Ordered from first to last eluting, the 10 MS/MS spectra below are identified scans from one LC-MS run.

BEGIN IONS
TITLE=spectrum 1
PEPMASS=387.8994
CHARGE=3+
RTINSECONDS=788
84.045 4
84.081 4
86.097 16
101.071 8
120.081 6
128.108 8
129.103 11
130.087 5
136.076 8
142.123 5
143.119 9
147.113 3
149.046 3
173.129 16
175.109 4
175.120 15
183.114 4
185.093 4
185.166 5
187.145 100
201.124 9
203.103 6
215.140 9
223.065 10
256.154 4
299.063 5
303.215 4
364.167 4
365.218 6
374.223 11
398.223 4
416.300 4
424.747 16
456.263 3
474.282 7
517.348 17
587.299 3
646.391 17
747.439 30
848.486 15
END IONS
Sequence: TIVTTETIKR
Est. probability: 99%
Assignments: imm(E-H2O) at 84.045, imm(K-NH3) at 84.081, imm(L/I) at 86.097, int(VT-CO) at 173.129, int(TT-CO) at 175.109, y1 at 175.120, int(VT-H2O) at 183.114, int(TT-H2O) at 185.093, a2 at 187.145, int(VT) at 201.124, int(TT) at 203.103, b2 at 215.140, y2 at 303.215, y6-H2O++ at 365.218, y6++ at 374.223, y3 at 416.300, y7++ at 424.747, y8++ at 474.282, y4 at 517.348, y5 at 646.391, y6 at 747.439, y7 at 848.486

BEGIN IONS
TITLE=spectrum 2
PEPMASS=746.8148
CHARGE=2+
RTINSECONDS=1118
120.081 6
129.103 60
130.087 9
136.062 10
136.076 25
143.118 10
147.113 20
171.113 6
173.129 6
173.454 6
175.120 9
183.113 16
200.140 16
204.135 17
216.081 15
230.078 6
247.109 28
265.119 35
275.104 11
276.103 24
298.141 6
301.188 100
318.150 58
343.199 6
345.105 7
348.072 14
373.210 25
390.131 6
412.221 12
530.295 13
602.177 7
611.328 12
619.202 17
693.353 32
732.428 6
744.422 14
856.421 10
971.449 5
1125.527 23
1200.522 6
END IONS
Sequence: EYDNDYYTQPGK
Est. probability: 99%
Assignments: y1-H2O at 129.103, y1-NH3 at 130.087, imm(Y) at 136.076, y1 at 147.113, y2 at 204.135, int(DN) at 230.078, a2 at 265.119, b2-H2O at 275.104, y3 at 301.188, int(DND) at 345.105, b3-H2O at 390.131, y4-NH3 at 412.221, y5 at 530.295, b5-H2O at 619.202, y6 at 693.353, y7 at 856.421, y8 at 971.449, y10 at 1200.522

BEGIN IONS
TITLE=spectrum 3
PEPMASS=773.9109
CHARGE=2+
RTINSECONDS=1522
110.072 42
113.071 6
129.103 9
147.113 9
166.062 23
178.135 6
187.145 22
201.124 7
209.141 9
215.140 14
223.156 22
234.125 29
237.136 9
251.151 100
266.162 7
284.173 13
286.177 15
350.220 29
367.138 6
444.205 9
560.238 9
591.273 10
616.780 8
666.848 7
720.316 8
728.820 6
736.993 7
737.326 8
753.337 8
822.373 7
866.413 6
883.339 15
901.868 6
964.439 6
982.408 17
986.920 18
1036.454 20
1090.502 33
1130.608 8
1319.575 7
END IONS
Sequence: TLAMAQEDKVALEK
Est. probability: 90%
Assignments: y1-H2O at 129.103, y1 at 147.113, a2 at 187.145, b2 at 215.140, b3 at 286.177, y12++ at 666.848, y10 at 1130.608
Likely co-fragmented peptide: LHVGIC[+57.0215]GEHGGDPSSVEFC[+57.0215]HK (3+), giving b2 at 251.151, y2 at 284.173, b3 at 350.220, y3 at 444.205, y4 at 591.273, y5 at 720.316, y9 at 1090.502, y12 at 1319.575

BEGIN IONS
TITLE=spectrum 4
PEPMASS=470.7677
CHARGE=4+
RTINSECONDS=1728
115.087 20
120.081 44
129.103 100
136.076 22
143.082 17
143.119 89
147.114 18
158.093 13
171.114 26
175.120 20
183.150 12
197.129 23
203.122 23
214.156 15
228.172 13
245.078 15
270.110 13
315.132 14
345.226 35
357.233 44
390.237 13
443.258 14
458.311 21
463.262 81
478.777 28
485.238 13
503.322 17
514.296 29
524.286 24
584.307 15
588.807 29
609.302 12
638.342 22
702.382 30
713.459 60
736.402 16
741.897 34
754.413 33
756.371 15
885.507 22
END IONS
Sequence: AVVKPGDSVAAGDPLLKDK
Est. probability: 99%
Assignments: int(AA-CO) at 115.087, y1-H2O at 129.103, int(AA) at 143.082, a2 at 143.119, y1 at 147.114, b2 at 171.114, int(VK) at 228.172, int(PGD) at 270.110, int(AAGD) at 315.132, y6++ at 357.233, y3 at 390.237, y8++ at 443.258, y9++ at 478.777, y4 at 503.322, y10++ at 514.296, b13++ at 584.307, y6 at 713.459, b8-H2O at 736.402, y15++ at 741.897, b8 at 754.413, y8 at 885.507

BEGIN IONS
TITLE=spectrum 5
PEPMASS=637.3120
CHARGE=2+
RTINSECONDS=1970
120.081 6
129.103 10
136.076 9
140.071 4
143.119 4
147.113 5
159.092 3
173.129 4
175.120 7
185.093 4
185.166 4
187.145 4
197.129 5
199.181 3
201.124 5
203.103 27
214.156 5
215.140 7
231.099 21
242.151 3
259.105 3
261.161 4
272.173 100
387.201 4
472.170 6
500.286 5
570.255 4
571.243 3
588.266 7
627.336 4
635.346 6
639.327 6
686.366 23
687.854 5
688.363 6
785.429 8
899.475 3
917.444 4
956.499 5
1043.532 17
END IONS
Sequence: TESGNVWLDPR
Est. probability: 99%
Assignments: imm(W) at 159.092, y1 at 175.120, a2 at 203.103, b2 at 231.099, int(SGN) at 259.105, y2 at 272.173, y3 at 387.201, b5-NH3 at 472.170, y4 at 500.286, b6-H2O at 570.255, b6-NH3 at 571.243, b6 at 588.266, y5 at 686.366, y6 at 785.429, y7 at 899.475, y8 at 956.499, y9 at 1043.532

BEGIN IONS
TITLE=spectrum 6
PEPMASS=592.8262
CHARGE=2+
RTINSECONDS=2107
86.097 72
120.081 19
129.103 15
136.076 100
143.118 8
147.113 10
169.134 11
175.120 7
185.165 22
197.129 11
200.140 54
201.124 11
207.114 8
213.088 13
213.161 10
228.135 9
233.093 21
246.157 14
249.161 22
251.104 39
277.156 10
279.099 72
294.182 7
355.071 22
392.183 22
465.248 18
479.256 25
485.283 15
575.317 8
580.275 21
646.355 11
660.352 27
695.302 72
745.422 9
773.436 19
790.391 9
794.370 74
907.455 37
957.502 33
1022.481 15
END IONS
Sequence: AGSPVIGMVTPR
Est. probability: 90%
Assignments: imm(L/I) at 86.097, y1 at 175.120, y9++ at 485.283, y6 at 660.352, y7 at 773.436

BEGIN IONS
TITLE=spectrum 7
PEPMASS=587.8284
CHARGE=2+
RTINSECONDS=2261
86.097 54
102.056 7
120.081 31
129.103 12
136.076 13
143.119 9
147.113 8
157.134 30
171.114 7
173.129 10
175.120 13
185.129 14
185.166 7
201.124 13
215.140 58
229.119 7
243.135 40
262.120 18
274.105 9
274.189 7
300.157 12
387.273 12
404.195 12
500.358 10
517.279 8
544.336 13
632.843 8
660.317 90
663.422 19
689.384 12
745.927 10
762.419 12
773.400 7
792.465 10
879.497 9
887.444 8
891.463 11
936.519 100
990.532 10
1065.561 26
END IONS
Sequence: ALVEGINMVTK
Est. probability: 90%
Assignments: imm(L/I) at 86.097, imm(E) at 102.056, y1-H2O at 129.103, y1 at 147.113, a2 at 157.134, b2 at 185.129, y7 at 762.419, y8 at 891.463, y9 at 990.532

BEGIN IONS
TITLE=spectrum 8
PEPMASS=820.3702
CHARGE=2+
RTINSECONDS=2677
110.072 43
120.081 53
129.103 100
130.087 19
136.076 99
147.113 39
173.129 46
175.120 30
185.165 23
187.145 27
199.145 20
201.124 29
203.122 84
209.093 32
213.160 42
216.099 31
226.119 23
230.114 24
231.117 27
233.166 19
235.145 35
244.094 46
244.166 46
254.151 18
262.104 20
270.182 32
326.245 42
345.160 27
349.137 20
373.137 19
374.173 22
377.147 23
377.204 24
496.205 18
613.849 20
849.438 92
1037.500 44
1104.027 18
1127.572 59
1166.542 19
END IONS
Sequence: MVNEEGMPFEVTEK
Est. probability: 99%
Assignments: imm(F) at 120.081, y1-H2O at 129.103, y1-NH3 at 130.087, y1 at 147.113, a2 at 203.122, b2 at 231.117, b3 at 345.160, int(NEE) at 373.137, int(PFE) at 374.173, y3 at 377.204, y7 at 849.438, y9 at 1037.500, y10 at 1166.542

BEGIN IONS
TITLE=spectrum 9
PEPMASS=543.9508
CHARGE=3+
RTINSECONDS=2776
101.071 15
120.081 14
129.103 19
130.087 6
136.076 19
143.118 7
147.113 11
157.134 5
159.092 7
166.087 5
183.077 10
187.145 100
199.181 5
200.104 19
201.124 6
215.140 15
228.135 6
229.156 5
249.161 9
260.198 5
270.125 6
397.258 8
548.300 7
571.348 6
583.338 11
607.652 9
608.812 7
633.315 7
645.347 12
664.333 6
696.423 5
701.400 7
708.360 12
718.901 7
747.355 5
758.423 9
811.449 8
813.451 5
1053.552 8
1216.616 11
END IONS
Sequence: TIAQYNQDIWHLK
Est. probability: 99%
Assignments: imm(Q) at 101.071, y1-H2O at 129.103, y1-NH3 at 130.087, imm(Y) at 136.076, y1 at 147.113, imm(W) at 159.092, a2 at 187.145, int(AQ) at 200.104, b2 at 215.140, y2 at 260.198, y3 at 397.258, y4 at 583.338, y9++ at 608.812, y10-NH3++ at 664.333, y5 at 696.423, y11++ at 708.360, y6 at 811.449, y8 at 1053.552, y9 at 1216.616

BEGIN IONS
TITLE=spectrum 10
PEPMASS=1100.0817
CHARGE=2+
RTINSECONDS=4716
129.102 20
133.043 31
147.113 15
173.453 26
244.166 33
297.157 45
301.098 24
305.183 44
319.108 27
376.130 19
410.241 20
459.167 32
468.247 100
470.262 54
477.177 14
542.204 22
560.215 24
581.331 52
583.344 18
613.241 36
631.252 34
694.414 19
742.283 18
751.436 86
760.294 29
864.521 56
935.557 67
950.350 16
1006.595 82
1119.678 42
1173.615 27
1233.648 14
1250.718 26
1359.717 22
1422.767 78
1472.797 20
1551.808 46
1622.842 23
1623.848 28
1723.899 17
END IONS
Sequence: DTTPAQILSVYENLALPEPK
Est. probability: 90%
Assignments: y1-H2O at 129.102, y1 at 147.113, y2 at 244.166, y4 at 470.262, y5 at 583.344, y10 at 1173.615, y12 at 1359.717, y13 at 1472.797
Likely co-fragmented peptide: TGC[+57.0215]GTTAEGDMLAALGLIYGTK (2+), giving y3 at 305.183, b3 at 319.108, b4 at 376.130, y4 at 468.247, b5 at 477.177, y5 at 581.331, y6 at 694.414, y7 at 751.436, y8 at 864.521, y9 at 935.557, b10 at 950.350, y10 at 1006.595, y11 at 1119.678, y12 at 1250.718, y14 at 1422.767, y15 at 1551.808, y16 at 1622.842, y17 at 1723.899

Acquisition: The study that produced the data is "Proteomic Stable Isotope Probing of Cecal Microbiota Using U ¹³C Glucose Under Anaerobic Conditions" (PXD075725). Sample conditions: organism: mouse cecal microbiota; treatment: 100% U-13C glucose labelling; medium: deoxygenated M9 medium with 0.3 g/L sodium thioglycolate; setting: anaerobic incubation. Cleavage enzyme: trypsin. The peptide ions were fragmented by HCD; the mass spectrometer was Orbitrap Fusion Lumos.